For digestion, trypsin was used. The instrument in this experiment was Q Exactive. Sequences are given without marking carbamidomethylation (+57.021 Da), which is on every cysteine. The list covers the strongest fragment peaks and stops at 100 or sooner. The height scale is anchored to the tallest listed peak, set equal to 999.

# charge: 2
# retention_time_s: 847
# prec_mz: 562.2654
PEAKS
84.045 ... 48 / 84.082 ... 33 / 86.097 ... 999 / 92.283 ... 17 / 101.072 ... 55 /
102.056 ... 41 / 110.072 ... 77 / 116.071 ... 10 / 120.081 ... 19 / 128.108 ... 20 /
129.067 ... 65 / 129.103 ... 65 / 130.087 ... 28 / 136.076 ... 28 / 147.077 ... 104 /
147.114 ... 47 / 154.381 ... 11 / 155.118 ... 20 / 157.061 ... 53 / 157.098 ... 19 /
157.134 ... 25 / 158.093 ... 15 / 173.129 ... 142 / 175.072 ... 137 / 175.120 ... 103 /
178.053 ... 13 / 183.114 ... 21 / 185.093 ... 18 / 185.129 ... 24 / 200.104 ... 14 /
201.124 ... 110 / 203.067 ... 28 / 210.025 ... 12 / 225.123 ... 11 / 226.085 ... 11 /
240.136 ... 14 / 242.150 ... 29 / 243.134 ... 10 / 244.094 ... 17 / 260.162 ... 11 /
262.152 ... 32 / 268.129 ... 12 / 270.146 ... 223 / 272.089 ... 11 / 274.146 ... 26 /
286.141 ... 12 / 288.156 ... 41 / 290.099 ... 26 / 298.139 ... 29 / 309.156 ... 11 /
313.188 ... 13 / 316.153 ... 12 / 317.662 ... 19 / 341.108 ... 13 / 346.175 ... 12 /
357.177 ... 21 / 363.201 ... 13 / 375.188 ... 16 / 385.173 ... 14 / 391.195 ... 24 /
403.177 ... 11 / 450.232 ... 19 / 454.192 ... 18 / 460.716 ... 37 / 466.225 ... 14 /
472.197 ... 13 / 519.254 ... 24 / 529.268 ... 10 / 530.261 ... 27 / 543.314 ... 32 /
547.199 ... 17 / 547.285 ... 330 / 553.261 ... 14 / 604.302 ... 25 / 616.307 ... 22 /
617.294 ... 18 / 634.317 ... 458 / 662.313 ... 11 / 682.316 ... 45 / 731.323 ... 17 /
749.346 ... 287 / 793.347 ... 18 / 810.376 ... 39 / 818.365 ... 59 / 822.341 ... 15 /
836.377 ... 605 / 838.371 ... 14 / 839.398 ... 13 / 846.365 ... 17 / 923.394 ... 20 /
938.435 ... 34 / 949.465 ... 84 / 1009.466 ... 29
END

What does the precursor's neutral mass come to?
The value is 1122.516 Da, the product of (m/z − 1.00728) and 2.

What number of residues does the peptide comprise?
11 residues.

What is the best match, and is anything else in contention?
SSLSDSPSTSR
Probability correct: 99%

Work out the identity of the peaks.
immonium L/I at 86.097; a2 at 147.077; b2-H2O at 157.061; internal SP-CO at 157.098; y1-NH3 at 158.093; internal SL-CO at 173.129; b2 at 175.072; y1 at 175.120; internal SL-H2O at 183.114; internal SP at 185.093; internal SL at 201.124; internal SD at 203.067; a3 at 260.162; y2 at 262.152; internal PST-H2O at 268.129; b3-H2O at 270.146; internal SDS-H2O at 272.089; y5²⁺ at 274.146; internal PST at 286.141; b3 at 288.156; internal SDS at 290.099; internal LSD-H2O at 298.139; internal LSD at 316.153; y6²⁺ at 317.662; y3-NH3 at 346.175; b4-H2O at 357.177; y3 at 363.201; b4 at 375.188; y4 at 450.232; y9-H2O²⁺ at 466.225; y5-NH3 at 530.261; y5 at 547.285; precursor-H2O²⁺ at 553.261; y6-H2O at 616.307; y6-NH3 at 617.294; y6 at 634.317; y7 at 749.346; y8-H2O at 818.365; y8 at 836.377; y9 at 949.465

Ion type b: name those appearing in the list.
b2, b3 and b4.

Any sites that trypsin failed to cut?
The peptide contains none.

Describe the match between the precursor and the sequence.
Calculated m/z: 562.2649; error: +0.8 ppm.

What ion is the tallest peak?
The signal at m/z 86.097 corresponds to immonium L/I, namely the immonium ion of leucine or isoleucine.